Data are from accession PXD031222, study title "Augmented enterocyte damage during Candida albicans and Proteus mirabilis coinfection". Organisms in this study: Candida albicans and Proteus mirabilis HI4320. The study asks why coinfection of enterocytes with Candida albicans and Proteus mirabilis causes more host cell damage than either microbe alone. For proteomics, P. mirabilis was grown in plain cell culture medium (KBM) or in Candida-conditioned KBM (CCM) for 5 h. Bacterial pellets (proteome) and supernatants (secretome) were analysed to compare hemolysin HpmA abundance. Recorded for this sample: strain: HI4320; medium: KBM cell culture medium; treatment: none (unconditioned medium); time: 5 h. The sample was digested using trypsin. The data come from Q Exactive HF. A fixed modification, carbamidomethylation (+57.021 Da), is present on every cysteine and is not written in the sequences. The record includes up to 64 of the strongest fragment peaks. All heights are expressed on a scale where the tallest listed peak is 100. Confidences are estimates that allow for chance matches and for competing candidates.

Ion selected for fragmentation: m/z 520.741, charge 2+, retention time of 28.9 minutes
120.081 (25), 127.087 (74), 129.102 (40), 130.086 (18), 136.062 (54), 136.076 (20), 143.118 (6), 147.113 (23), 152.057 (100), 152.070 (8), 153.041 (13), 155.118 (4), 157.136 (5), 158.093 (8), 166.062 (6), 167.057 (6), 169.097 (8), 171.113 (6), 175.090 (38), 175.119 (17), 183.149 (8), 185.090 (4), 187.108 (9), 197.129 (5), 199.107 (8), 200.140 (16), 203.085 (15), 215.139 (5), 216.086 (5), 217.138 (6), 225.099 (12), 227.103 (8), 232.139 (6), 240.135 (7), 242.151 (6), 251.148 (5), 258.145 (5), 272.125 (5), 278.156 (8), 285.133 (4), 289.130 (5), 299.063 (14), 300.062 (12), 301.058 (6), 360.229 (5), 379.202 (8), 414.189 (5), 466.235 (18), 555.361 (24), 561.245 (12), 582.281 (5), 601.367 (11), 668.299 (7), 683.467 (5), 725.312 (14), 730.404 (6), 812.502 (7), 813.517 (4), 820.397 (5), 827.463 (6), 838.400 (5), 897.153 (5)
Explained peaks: {"y1 +K": 147.113, "y2 +M": 278.156, "y3 +T": 379.202, "y4 +S": 466.235, "y6 +SN[Deamidated]": 668.299, "y7 +G": 725.312, "y8 +L": 838.400, "b2 +AM": 203.085, "y1-H2O": 129.102, "y1-NH3": 130.086, "y8-H2O": 820.397, "a2": 175.090}
Ranking:
- AMLGSN[Deamidated]STMK	98%
Modifications: deamidation on N6 | Bond coverage: 7 of 9 | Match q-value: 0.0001 | Source protein: Carbamoyl phosphate synthase large chain (carB, B4F2U1) | Species: Proteus mirabilis